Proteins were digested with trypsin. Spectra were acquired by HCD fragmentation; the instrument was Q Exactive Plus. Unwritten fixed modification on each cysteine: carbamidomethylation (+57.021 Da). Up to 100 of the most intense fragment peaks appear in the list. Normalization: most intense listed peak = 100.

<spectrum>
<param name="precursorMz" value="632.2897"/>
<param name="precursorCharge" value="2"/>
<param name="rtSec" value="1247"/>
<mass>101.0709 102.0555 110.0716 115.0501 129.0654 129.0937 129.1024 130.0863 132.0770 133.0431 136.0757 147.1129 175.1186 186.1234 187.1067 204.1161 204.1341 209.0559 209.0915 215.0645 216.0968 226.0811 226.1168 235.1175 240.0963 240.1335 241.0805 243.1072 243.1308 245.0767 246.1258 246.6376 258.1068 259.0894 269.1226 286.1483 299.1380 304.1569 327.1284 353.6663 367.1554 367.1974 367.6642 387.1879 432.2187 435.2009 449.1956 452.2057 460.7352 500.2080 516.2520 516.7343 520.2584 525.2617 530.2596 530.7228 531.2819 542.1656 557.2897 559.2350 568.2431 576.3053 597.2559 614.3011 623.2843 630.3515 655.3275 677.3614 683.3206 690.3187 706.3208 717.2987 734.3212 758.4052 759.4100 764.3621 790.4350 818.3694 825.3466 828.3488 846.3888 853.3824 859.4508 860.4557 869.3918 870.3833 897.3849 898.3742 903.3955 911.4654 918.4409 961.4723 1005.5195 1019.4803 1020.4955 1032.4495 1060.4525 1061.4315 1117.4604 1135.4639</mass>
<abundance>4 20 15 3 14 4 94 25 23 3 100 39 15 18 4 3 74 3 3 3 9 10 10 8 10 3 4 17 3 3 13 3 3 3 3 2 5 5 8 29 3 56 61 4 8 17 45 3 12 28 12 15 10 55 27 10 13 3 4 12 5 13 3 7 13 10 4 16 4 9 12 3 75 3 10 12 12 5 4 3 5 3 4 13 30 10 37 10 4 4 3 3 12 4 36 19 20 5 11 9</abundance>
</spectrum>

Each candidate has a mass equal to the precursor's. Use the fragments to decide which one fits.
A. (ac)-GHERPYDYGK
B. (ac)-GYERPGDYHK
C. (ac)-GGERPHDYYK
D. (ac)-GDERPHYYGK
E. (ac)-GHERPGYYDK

It is D, (ac)-GDERPHYYGK.

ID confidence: 0.99
Identified fragments: 136.0757 immonium Y, 129.1024 y1-18, 734.3212 b6, 204.1341 y2, 367.6642 b6^2+, 367.1974 y3, 525.2617 y8^2+, 449.1956 b7^2+, 147.1129 y1, 897.3849 b7, 869.3918 a7, 500.2080 b4, 530.2596 y4, 130.0863 y1-17, 1060.4525 b8, 102.0555 immonium E, 1032.4495 a8, 186.1234 y2-18, 110.0716 immonium H, 623.2843 precursor-18^2+, 559.2350 b9^2+, 764.3621 y6, 516.2520 y8-18^2+, 460.7352 y7^2+, 706.3208 a6, 1117.4604 b9, 530.7228 b8^2+, 520.2584 internal ERPH, 235.1175 internal PH, 299.1380 b5^2+, 187.1067 y2-17, 717.2987 b6-17, 597.2559 b5, 245.0767 internal DE, 215.0645 b2, 286.1483 internal ER